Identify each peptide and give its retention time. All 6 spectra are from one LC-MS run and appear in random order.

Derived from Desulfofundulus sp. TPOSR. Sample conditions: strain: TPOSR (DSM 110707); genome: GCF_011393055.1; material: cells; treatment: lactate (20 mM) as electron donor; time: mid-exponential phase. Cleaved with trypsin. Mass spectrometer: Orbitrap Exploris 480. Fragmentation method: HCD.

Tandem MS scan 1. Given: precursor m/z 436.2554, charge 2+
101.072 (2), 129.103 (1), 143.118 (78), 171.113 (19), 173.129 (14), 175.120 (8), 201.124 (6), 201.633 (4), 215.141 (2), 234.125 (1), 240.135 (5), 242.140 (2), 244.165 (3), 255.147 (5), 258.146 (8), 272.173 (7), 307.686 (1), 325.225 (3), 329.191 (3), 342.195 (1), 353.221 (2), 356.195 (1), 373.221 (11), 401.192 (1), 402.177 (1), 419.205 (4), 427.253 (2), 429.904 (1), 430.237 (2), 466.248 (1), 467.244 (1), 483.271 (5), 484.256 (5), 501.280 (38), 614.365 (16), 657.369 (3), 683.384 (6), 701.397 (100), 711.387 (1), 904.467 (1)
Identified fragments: imm Q at 101.072, a(2) at 143.118, b(2) at 171.113, internal IS-CO at 173.129, y(1) at 175.120, internal IS at 201.124, b(3)-H2O at 240.135, y(4)-H2O^2+ at 242.140, y(2)-NH3 at 255.147, b(3) at 258.146, y(2) at 272.173, y(5)^2+ at 307.686, y(6)-H2O^2+ at 342.195, b(4)-H2O at 353.221, y(3)-NH3 at 356.195, y(3) at 373.221, prec-H2O^2+ at 427.253, y(4)-H2O at 483.271, y(4)-NH3 at 484.256, y(4) at 501.280, y(5) at 614.365, y(6)-H2O at 683.384, y(6) at 701.397
Match: GISLQTPR, 99%
Retention time: 17.7 min

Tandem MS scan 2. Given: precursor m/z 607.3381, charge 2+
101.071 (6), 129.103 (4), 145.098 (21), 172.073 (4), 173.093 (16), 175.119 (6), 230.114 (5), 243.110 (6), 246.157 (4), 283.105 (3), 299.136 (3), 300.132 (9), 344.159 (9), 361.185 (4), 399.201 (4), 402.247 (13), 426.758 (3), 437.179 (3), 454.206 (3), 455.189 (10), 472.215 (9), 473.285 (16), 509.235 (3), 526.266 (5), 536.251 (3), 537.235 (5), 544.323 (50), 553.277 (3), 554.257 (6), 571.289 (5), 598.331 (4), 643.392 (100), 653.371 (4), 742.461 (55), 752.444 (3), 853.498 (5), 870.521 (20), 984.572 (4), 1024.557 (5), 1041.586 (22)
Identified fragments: imm Q at 101.071, a(2) at 145.098, internal GN at 172.073, b(2) at 173.093, y(1) at 175.119, b(3) at 230.114, internal NQ at 243.110, y(2) at 246.157, internal GNQ at 300.132, b(4) at 344.159, internal GNQV at 399.201, y(4) at 402.247, b(5)-H2O at 454.206, b(5)-NH3 at 455.189, b(5) at 472.215, y(5) at 473.285, y(6) at 544.323, b(6)-H2O at 553.277, b(6)-NH3 at 554.257, b(6) at 571.289, prec-H2O^2+ at 598.331, y(7) at 643.392, y(8) at 742.461, y(9)-NH3 at 853.498, y(9) at 870.521, y(10) at 984.572, y(11)-NH3 at 1024.557, y(11) at 1041.586
Match: TAGNQVVAAGVAR, 99%
Retention time: 13.8 min

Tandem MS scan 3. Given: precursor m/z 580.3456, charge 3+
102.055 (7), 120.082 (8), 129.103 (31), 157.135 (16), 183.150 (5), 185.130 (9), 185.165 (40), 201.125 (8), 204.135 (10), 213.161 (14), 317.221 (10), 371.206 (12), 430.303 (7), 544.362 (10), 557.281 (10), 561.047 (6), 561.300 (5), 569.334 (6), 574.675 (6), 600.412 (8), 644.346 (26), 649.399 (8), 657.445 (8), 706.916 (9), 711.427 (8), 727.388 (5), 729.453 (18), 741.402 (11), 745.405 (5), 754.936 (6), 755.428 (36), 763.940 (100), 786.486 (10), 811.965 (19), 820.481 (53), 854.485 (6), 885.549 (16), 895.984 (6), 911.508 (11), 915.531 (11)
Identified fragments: imm E at 102.055, y(1)-H2O at 129.103, a(2) at 157.135, b(2) at 185.130, y(2) at 204.135, y(3) at 317.221, b(7)^2+ at 371.206, y(4) at 430.303, b(11)-H2O^2+ at 561.300, prec-NH3^3+ at 574.675, y(6) at 600.412, b(6) at 644.346, y(7) at 729.453, b(7) at 741.402, b(8) at 854.485, y(9) at 885.549, b(9) at 911.508
Match: ALKAMEPLGVEAVIIGK, 99%
Retention time: 34.0 min

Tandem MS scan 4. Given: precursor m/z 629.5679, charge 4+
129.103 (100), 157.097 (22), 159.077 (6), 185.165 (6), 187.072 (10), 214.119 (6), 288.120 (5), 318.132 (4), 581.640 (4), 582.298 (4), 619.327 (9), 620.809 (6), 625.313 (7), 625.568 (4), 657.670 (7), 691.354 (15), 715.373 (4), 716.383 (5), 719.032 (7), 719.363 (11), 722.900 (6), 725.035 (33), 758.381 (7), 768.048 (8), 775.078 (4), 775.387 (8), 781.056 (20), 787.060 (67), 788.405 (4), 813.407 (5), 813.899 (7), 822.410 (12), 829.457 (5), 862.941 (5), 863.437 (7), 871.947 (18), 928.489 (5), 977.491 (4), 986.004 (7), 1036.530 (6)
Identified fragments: a(2) at 129.103, b(2) at 157.097, internal GE-CO at 159.077, internal GE at 187.072, b(3) at 214.119, internal GET at 288.120, internal TTD at 318.132, y(14)^3+ at 581.640, y(15)^3+ at 619.327, b(12)-NH3^2+ at 620.809, prec-NH3^4+ at 625.313, prec-NH3^4+ 13C at 625.568, y(16)^3+ at 657.670, y(17)^3+ at 691.354, y(18)^3+ at 725.035, y(12)^2+ at 758.381, y(19)^3+ at 768.048, b(21)^3+ at 781.056, y(20)^3+ at 787.060, y(13)-H2O^2+ at 813.407, y(13)-NH3^2+ at 813.899, y(13)^2+ at 822.410, y(14)-H2O^2+ at 862.941, y(14)-NH3^2+ at 863.437, y(14)^2+ at 871.947, y(15)^2+ at 928.489, y(16)-NH3^2+ at 977.491, y(16)^2+ at 986.004, y(17)^2+ at 1036.530
Match: GVGETTDIVQKEMYTFRDRGGR, 99%
Retention time: 27.8 min

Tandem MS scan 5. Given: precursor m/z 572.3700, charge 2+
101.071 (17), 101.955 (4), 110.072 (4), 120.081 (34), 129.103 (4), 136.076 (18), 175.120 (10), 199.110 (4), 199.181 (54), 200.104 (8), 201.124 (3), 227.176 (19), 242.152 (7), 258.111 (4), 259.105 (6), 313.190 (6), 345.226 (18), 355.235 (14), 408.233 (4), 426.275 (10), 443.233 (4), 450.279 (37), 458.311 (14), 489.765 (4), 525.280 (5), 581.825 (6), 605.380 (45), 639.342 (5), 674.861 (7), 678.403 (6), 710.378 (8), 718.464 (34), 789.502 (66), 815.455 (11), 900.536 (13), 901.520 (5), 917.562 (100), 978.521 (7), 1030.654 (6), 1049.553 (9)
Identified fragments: imm Q at 101.071, imm F at 120.081, y(1) at 175.120, a(2) at 199.181, internal QA at 200.104, b(2) at 227.176, internal IQ at 242.152, internal IQA at 313.190, y(3) at 345.226, b(3) at 355.235, b(4) at 426.275, y(4) at 458.311, y(5) at 605.380, y(6) at 718.464, y(7) at 789.502, y(8)-NH3 at 900.536, y(8) at 917.562, y(9) at 1030.654
Match: IIQAIFLGLR, 99%
Apparently also in the isolation window: SNGVPTYFAADIAYHLDKFR (4+), giving b(3) at 259.105, y(6) at 815.455, y(7) at 978.521, y(8) at 1049.553
Retention time: 39.9 min

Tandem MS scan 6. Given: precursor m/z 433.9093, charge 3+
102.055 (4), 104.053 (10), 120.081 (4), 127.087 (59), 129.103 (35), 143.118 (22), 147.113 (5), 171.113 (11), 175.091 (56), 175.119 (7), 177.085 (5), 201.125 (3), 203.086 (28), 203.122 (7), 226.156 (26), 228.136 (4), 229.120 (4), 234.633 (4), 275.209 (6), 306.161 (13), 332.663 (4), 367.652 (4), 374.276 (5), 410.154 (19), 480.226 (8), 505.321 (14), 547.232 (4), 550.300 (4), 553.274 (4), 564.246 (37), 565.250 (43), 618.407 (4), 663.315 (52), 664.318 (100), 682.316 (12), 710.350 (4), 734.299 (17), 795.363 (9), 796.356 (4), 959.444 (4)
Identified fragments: imm E at 102.055, imm M at 104.053, y(1)-H2O at 129.103, y(1) at 147.113, y(2) at 275.209, b(7)-H2O^2+ at 332.663, y(3) at 374.276, y(4) at 505.321, b(6) at 553.274, y(5) at 618.407, b(7)-H2O at 664.318, b(7) at 682.316
Match: TGHTVGEIMVKK, 99%
Retention time: 14.2 min